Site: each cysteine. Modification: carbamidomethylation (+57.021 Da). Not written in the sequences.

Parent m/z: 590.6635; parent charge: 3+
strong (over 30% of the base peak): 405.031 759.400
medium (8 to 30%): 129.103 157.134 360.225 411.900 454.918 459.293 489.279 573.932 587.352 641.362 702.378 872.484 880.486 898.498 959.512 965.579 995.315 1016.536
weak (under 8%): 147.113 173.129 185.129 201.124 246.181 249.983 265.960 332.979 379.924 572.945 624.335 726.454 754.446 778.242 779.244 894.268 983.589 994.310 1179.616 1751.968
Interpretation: LDKVANLGSLGDQVNVK [99%]
PTMs: none
Molecular formula: C76H132N22O26
Share of listed intensity explained: 56%
Backbone bonds with an ion: 11 of 16
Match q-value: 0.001
Source protein: Large ribosomal subunit protein bL9 (rplI, P0A7R3)
Position in protein: 6-22
Measured neutral mass: 1768.969 Da
Termini: one end was not made by the enzyme
Stretches of unproven order: L1-N6
Matched peaks: 759.400 y7, 880.486 b9-H2O, 872.484 y8, 898.498 b9, 702.378 y6, 959.512 y9, 641.362 b6, 360.225 y3, 129.103 y1-H2O, 587.352 y5, 1016.536 y10, 459.293 y4, 147.113 y1, 726.454 a7, 201.124 a2, 624.335 b6-NH3, 754.446 b7, 246.181 y2

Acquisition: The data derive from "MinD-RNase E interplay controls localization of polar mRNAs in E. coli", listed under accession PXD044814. This one is from Escherichia coli. Sample details: strain: chi1488 (minicell-producing); material: minicells (cell poles); extract: anti-GFP pull-down of MS2-GFP-bound RNA, on-bead tryptic digest. Protease: trypsin. The data come from Q Exactive Plus. Peaks come from MaxQuant's processed lists, in which most multiply charged fragments are given as 1+.